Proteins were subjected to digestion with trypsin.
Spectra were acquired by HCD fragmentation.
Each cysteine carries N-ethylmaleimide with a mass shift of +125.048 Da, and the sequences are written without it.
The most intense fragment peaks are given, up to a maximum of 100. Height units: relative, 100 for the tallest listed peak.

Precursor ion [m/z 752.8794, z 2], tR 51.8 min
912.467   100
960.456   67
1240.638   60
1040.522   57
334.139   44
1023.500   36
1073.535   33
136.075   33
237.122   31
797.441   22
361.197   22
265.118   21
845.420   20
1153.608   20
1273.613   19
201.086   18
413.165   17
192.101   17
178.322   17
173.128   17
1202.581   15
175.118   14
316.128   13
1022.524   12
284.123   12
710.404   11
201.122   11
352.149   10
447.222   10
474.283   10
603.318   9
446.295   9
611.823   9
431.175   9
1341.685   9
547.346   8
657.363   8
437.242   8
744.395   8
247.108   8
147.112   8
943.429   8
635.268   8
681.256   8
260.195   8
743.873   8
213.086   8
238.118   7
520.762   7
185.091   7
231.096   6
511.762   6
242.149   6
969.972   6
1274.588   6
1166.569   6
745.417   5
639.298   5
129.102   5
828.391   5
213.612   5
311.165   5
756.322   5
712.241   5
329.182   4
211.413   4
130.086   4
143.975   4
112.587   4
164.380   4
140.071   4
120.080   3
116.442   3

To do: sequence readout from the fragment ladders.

With a charge of 2+, the precursor at m/z 752.8794 amounts to 1503.744 Da as a neutral molecule.

y series (read from the C-terminus; start 19.018, water plus a proton):
y1 147.112: +128.094 = K
y2 260.195: +113.083 = L/I
y4 446.295: +186.100 = a gap (could be S + V, in either order)
y5 547.346: +101.051 = T
y6 710.404: +163.058 = Y
y7 797.441: +87.037 = S
y8 912.467: +115.026 = D
y9 1040.522: +128.055 = Q
y10 1153.608: +113.086 = L/I
y11 1240.638: +87.030 = S
y12 1341.685: +101.047 = T
Subtracting the last y ion from MH+: 163.07 = Y

b series | from N-terminus | start H+ (1.007):
b2 265.118: +264.111 = a gap (could be T + Y, in either order)
b3 352.149: +87.031 = S

That gives YTSLQDSYT[186.100]LK; these steps do not settle the rest. L is written for L/I.

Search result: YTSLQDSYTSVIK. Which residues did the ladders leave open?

186.100: SV, 186.100 by calculation
Peptide mass: 1503.746 Da (calculated).

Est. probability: 99%
Marked peaks: {"912.467": "y8", "1240.638": "y11", "1040.522": "y9", "334.139": "b3-H2O", "1023.500": "y9-NH3", "136.075": "Y immonium", "237.122": "a2", "797.441": "y7", "265.118": "b2", "1153.608": "y10", "173.128": "internal-SL-CO", "1022.524": "y9-H2O", "710.404": "y6", "201.122": "internal-SL", "352.149": "b3", "447.222": "b4-H2O", "446.295": "y4", "611.823": "y11-H2O++", "1341.685": "y12", "547.346": "y5", "247.108": "b2-H2O", "147.112": "y1", "260.195": "y2", "743.873": "p-H2O++", "520.762": "y9++", "511.762": "y9-H2O++", "242.149": "internal-LQ", "129.102": "y1-H2O", "329.182": "internal-SLQ", "130.086": "y1-NH3"}
Likely interfering peptide: ETAEIDNQEIWR (2+, m/z 752.36): y1 175.118, b2 231.096, y2 361.197, b4 431.175, y3 474.283, y6 845.420, y7 960.456, y8 1073.535, y9 1202.581, y10 1273.613